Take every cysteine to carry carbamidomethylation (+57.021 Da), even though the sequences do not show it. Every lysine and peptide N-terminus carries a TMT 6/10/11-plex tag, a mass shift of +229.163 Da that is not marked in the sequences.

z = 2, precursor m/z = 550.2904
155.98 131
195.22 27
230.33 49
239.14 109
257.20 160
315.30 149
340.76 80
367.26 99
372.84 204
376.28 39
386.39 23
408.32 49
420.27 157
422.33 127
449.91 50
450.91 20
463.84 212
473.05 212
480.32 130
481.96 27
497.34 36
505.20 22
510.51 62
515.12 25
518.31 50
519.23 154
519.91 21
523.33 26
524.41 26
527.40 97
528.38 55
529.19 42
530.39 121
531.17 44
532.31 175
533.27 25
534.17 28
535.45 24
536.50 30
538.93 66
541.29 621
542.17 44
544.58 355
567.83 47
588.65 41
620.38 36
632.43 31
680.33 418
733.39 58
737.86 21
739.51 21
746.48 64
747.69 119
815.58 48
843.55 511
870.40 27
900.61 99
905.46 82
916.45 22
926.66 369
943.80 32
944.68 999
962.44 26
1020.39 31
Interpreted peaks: {"y1": 155.98, "y2": 257.20, "y3": 420.27, "y5": 620.38, "y6": 733.39, "b1": 367.26, "b2": 480.32, "b4": 680.33, "b5": 843.55, "b5++": 422.33, "b6": 944.68, "b6++": 473.05, "y2-H2O": 239.14, "a3": 523.33, "precursor-H2O++": 541.29}
Match: HLAEYTH
P(correct): 0.95
Other candidates: none
Mods: only the fixed ones
Calculated mass: 1098.5661 Da
Matched intensity: 52%
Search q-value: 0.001
From protein: asparagine--tRNA ligase (PAPYR_7293, A0ABQ8UDE5)
Termini: one end was not made by the enzyme
Residues the ladder does not order: A3-E4

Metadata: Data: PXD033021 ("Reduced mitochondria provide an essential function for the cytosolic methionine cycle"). Organism: Paratrimastix pyriformis. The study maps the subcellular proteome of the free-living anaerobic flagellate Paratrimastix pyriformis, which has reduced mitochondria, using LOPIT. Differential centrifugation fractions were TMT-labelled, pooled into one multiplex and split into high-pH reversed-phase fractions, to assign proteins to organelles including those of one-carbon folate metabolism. Protease: trypsin. Acquired on Orbitrap Fusion with CID. Fragment tolerance: 0.5 m/z.